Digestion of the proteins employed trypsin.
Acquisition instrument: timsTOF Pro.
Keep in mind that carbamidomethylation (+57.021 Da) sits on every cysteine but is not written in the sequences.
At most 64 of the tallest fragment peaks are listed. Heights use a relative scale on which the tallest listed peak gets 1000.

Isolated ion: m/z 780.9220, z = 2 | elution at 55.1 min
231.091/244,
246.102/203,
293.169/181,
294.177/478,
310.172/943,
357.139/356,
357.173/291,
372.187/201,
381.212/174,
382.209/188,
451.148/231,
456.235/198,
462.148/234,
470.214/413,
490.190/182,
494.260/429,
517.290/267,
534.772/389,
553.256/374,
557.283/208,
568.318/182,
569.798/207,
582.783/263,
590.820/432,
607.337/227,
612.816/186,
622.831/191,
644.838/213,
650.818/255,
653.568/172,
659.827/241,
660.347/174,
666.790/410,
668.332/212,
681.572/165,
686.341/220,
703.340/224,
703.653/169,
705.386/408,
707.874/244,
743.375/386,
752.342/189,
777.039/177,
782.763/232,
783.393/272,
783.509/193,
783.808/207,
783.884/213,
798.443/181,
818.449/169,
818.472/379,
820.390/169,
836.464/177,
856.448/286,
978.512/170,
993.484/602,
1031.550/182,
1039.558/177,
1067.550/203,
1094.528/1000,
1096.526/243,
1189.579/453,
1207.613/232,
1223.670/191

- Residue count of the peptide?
  A total of 13 residues.

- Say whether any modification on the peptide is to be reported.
  No modifications to list.

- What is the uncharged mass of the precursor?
  1559.829 Da, calculated as (m/z − 1.00728) × 2.

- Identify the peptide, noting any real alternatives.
  FLNRPDLPNLAYK
Confidence: firm

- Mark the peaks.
  310.172 y2 | 590.820 b10²⁺ | 705.386 y6 | 743.375 b6 | 818.472 y7 | 856.448 b7 | 707.874 b12²⁺ | 1067.550 b9 | 372.187 b6²⁺ | 1039.558 a9 | 381.212 y3

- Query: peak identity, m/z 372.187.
  The peak at m/z 372.187 is b6²⁺: the first 6 residues (FLNRPD), charge 2+.